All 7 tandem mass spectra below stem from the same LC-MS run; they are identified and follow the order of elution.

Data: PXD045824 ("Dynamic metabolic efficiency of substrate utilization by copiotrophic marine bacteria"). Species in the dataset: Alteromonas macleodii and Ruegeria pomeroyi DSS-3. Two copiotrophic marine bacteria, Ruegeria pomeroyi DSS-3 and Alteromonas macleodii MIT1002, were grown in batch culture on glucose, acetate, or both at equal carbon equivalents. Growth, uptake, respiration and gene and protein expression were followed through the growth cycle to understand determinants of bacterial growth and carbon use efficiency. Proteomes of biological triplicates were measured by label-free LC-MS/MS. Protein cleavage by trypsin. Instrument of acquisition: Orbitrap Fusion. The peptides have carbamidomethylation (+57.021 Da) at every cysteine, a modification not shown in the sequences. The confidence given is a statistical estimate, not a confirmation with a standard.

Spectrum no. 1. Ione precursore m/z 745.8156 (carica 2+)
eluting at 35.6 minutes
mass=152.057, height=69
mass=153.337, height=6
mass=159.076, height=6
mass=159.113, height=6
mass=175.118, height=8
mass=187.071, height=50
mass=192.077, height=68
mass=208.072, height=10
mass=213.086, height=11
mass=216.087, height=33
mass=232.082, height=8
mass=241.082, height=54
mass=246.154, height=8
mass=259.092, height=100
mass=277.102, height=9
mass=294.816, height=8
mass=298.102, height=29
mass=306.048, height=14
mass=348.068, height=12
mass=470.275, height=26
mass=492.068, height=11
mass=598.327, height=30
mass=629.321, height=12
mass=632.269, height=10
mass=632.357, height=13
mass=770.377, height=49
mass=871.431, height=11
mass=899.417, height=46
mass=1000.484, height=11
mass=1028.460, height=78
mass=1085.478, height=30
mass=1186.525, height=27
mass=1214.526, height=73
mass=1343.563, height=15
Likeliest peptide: RIAEQGDEEGEEE
Posterior probability: 99%
Next best: none in contention
Taxon: Ruegeria pomeroyi; Precursor neutral mass: 1489.617 Da; Specificity: one end was not made by the enzyme
Peaks accounted for: 159.076 = int. EG-CO, 187.071 = int. EG, 259.092 = y2-H2O, 277.102 = y2, 470.275 = b4, 598.327 = b5, 770.377 = b7, 899.417 = b8, 1028.460 = b9, 1085.478 = b10, 1186.525 = a11, 1214.526 = b11, 1343.563 = b12

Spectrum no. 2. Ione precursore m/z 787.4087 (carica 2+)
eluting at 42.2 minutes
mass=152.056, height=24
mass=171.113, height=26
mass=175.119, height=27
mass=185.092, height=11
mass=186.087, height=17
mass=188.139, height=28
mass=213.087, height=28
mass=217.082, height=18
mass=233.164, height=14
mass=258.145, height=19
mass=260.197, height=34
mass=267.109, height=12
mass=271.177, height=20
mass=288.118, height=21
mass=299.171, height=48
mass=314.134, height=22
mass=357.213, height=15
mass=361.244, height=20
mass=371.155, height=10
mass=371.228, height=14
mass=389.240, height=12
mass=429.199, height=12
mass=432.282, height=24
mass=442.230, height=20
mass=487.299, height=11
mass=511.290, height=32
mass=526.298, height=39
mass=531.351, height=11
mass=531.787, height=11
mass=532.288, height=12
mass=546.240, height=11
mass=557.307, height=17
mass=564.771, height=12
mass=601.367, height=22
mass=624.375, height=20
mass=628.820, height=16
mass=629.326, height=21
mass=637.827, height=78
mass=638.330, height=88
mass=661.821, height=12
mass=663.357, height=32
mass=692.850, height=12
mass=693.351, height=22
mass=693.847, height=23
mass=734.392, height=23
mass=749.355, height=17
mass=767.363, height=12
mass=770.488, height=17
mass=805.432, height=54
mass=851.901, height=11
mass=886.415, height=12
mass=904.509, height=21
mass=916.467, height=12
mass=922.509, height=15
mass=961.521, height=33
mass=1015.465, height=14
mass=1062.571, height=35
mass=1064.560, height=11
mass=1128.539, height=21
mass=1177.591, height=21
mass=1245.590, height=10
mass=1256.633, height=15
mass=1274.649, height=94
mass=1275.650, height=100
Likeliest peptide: IGQPDTGVAAHHELK as its M+1 isotope
Posterior probability: 99%
Next best: none in contention
Taxon: Ruegeria pomeroyi; Precursor neutral mass: 1572.803 Da (M+1 peak)
Peaks accounted for: 171.113 = b2, 185.092 = int. PD-CO, 186.087 = int. GQ, 213.087 = int. PD, 217.082 = int. DT, 258.145 = int. TGV, 260.197 = y2, 267.109 = int. HE, 271.177 = a3, 299.171 = b3, 314.134 = int. PDT, 371.155 = int. PDTG, 371.228 = y3-H2O, 389.240 = y3, 526.298 = y4, 531.787 = y10++, 532.288 = y10++ M+1, 628.820 = y12-H2O++, 629.326 = y12-H2O++ M+1, 637.827 = y12++, 638.330 = y12++ M+1, 663.357 = y5, 692.850 = y13-H2O++, 693.351 = y13-H2O++ M+1, 693.847 = y13-H2O++ M+2, 734.392 = y6, 805.432 = y7, 961.521 = y9, 1062.571 = y10, 1177.591 = y11, 1256.633 = y12-H2O, 1274.649 = y12, 1275.650 = y12 M+1

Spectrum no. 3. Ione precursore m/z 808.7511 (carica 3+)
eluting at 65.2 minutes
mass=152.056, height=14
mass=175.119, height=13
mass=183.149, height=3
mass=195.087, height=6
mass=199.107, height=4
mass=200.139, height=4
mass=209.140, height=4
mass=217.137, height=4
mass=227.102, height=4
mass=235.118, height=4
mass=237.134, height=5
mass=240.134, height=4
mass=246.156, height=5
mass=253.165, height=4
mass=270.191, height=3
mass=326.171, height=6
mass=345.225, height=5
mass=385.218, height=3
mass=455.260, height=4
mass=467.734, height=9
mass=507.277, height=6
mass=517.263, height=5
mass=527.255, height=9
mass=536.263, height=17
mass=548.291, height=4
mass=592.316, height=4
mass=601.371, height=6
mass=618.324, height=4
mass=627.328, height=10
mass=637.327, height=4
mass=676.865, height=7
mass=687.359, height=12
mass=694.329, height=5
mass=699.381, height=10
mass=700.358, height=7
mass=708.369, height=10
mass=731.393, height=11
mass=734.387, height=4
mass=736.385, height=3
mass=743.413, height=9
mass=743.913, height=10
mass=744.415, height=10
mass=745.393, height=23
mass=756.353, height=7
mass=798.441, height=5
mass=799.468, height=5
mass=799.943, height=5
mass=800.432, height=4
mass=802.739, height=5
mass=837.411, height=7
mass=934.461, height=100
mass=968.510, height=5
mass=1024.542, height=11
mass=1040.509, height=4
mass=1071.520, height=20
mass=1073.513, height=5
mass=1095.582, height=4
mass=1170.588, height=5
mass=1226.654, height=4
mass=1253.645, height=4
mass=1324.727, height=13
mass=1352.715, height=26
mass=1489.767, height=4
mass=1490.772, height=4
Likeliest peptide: IRDGKEPLDASAVHPEAYEVAR as its M+1 isotope
Posterior probability: 99%
Next best: none in contention
Taxon: Ruegeria pomeroyi; Precursor neutral mass: 2423.231 Da (M+1 peak)
Peaks accounted for: 175.119 = y1, 199.107 = int. EP-CO, 209.140 = int. VH-CO, 227.102 = int. EP, 235.118 = int. HP, 237.134 = int. VH, 246.156 = y2, 253.165 = b2-NH3, 270.191 = b2, 326.171 = int. PLD, 345.225 = y3, 385.218 = b3, 455.260 = b8++, 467.734 = y8++, 527.255 = y9-H2O++, 536.263 = y9++, 548.291 = b10++, 618.324 = b12-H2O++, 627.328 = b12++, 637.327 = y5, 676.865 = b13++, 699.381 = b6, 700.358 = y13++, 708.369 = y6, 736.385 = b14-H2O++, 745.393 = b14++, 802.739 = p-NH3+++, 837.411 = y7, 934.461 = y8, 1024.542 = b9, 1071.520 = y9, 1095.582 = b10, 1170.588 = y10, 1253.645 = b12, 1324.727 = a13, 1352.715 = b13, 1489.767 = b14, 1490.772 = b14 M+1

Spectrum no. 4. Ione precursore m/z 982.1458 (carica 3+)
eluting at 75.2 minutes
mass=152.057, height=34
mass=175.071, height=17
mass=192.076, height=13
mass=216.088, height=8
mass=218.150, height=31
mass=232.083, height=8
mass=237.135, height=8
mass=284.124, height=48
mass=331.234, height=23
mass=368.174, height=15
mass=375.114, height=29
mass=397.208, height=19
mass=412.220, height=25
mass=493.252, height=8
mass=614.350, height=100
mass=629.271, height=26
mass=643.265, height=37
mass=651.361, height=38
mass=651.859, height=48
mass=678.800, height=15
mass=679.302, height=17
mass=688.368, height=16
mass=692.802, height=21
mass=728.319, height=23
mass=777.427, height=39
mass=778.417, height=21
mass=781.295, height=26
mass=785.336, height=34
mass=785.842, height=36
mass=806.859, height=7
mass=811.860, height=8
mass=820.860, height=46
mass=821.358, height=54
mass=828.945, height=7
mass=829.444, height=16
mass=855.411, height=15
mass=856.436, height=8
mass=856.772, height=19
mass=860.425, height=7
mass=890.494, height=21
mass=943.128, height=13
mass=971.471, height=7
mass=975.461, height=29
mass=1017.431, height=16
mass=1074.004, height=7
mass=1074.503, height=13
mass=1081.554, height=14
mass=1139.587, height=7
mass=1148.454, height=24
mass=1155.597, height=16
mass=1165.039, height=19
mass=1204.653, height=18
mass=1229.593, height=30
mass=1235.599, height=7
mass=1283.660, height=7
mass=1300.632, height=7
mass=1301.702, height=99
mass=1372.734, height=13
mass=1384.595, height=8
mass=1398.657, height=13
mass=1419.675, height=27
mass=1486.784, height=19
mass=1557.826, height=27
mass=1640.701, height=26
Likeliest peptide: DSGDYKDHVMHVANAPGEKIYPGELAK as its M+3 isotope
Posterior probability: 99%
Next best: none in contention
Taxon: Ruegeria pomeroyi; Precursor neutral mass: 2943.416 Da (M+3 peak)
Peaks accounted for: 175.071 = a2, 218.150 = y2, 237.135 = int. HV, 284.124 = int. PGE, 331.234 = y3, 368.174 = int. HVM, 375.114 = b4, 397.208 = int. PGEL, 412.220 = int. PGEK, 614.350 = y6, 643.265 = b11++, 651.361 = y12++, 651.859 = y12++ M+1, 688.368 = int. PGEKIY, 692.802 = b12++, 728.319 = b13++, 781.295 = b7, 785.336 = b14++, 785.842 = b14++ M+1, 811.860 = b15-H2O++, 820.860 = b15++, 821.358 = b15++ M+1, 828.945 = y16++, 829.444 = y16++ M+1, 890.494 = y8, 975.461 = p-NH3+++, 1017.431 = b9, 1074.004 = b20-H2O++, 1074.503 = b20-NH3++, 1148.454 = b10, 1204.653 = y11, 1301.702 = y12, 1372.734 = y13, 1384.595 = b12, 1486.784 = y14, 1557.826 = y15, 1640.701 = b15

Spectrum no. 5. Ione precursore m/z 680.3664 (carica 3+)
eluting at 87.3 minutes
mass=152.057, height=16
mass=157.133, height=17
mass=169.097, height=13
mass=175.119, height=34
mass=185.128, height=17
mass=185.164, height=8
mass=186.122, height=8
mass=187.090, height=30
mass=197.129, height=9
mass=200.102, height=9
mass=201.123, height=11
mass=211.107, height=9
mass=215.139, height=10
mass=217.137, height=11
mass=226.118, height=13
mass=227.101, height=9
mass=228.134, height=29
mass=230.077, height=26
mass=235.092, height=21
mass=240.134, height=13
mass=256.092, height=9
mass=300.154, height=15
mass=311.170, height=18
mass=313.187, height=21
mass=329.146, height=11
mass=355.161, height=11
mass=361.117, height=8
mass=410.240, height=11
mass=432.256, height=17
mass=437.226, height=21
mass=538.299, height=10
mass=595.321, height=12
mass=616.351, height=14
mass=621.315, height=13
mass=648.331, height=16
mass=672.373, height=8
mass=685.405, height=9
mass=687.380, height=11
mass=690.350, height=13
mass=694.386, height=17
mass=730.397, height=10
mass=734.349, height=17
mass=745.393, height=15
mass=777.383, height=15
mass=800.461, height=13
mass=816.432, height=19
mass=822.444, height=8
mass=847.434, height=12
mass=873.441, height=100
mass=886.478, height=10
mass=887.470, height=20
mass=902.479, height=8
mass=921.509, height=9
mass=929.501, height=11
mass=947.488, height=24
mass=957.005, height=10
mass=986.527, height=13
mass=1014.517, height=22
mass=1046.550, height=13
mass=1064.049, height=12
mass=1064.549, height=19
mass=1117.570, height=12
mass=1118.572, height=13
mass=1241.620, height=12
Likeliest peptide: VQPAAAVGQVMIPQTDSVAR as its M+1 isotope
Posterior probability: 99%
Next best: none in contention
Taxon: Ruegeria pomeroyi; Precursor neutral mass: 2038.077 Da (M+1 peak)
Peaks accounted for: 175.119 = y1, 211.107 = b2-NH3, 228.134 = b2, 240.134 = int. PAA, 311.170 = int. PAAA, 313.187 = int. AAAV, 410.240 = int. PAAAV, 432.256 = y4, 437.226 = y8++, 538.299 = b6, 648.331 = y6, 694.386 = b8, 822.444 = b9, 873.441 = y8, 921.509 = b10, 986.527 = y9, 1117.570 = y10, 1118.572 = y10 M+1

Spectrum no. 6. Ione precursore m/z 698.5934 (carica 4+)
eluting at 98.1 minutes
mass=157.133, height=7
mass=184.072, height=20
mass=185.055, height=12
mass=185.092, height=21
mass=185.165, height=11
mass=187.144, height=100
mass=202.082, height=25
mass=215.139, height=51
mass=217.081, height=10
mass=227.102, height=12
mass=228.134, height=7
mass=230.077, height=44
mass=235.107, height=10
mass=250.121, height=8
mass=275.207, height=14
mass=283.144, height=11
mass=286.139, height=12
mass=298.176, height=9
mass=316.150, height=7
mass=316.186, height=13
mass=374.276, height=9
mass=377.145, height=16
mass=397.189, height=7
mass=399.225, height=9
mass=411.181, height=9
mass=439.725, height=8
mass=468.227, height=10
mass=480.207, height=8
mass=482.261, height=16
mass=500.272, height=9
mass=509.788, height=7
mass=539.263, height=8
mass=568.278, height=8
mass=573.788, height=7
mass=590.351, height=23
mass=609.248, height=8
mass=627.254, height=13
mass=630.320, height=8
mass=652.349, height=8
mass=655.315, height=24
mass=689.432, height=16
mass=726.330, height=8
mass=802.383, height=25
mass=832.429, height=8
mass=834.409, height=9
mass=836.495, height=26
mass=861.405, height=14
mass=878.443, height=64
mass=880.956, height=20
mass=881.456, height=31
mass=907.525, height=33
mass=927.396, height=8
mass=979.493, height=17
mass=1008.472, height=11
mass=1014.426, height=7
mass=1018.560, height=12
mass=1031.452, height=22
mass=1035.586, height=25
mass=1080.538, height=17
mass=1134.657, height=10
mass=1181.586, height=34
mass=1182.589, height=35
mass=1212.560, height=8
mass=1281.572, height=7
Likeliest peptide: NDFSGRPEQPPSESEVQAFVSEVKK
Posterior probability: 99%
Next best: none in contention
Taxon: Ruegeria pomeroyi; Precursor neutral mass: 2790.344 Da; Specificity: one end was not made by the enzyme
Peaks accounted for: 202.082 = a2, 230.077 = b2, 275.207 = y2, 316.150 = int. SEV, 374.276 = y3, 377.145 = b3, 590.351 = y5, 630.320 = y17+++, 832.429 = y15++, 836.495 = y7, 880.956 = y16++, 881.456 = y16++ M+1, 907.525 = y8, 1014.426 = b9-NH3, 1018.560 = y9-NH3, 1031.452 = b9, 1035.586 = y9, 1134.657 = y10

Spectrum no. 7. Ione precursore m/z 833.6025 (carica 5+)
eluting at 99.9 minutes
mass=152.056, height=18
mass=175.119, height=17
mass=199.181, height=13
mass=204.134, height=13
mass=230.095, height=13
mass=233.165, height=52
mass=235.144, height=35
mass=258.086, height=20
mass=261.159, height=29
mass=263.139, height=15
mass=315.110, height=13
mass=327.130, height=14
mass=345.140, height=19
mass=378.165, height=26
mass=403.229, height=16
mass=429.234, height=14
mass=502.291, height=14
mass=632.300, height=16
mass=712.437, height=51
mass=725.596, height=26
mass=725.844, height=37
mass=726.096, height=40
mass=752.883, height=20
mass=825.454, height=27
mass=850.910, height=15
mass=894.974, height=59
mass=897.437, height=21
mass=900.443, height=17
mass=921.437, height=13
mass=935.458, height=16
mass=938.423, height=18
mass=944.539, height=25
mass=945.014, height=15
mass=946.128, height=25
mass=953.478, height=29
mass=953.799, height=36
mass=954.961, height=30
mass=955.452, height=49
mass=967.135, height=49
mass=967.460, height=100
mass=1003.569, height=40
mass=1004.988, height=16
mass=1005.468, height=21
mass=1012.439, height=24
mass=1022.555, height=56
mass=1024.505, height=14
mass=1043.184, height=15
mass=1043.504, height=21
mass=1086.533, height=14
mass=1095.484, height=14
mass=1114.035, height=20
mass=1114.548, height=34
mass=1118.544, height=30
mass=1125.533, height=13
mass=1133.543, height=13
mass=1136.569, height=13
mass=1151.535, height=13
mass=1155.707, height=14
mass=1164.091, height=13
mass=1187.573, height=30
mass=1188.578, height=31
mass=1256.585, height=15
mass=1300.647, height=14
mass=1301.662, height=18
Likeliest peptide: IFTGADFEGVGGLPCGWQVTDKHGEPM[Oxidation]QEPGHPVLAQGK as its M+1 isotope
Posterior probability: 90%
Next best: none in contention
Taxon: Ruegeria pomeroyi; Precursor neutral mass: 4162.976 Da (M+1 peak)
Peaks accounted for: 204.134 = y2, 233.165 = a2, 261.159 = b2, 315.110 = int. PCG, 345.140 = int. TGAD, 403.229 = y4, 502.291 = y10++, 712.437 = y7, 752.883 = y14++, 938.423 = b9, 967.135 = y26+++, 1003.569 = y10, 1086.533 = y20++, 1133.543 = b12-H2O, 1151.535 = b12, 1256.585 = b24-H2O++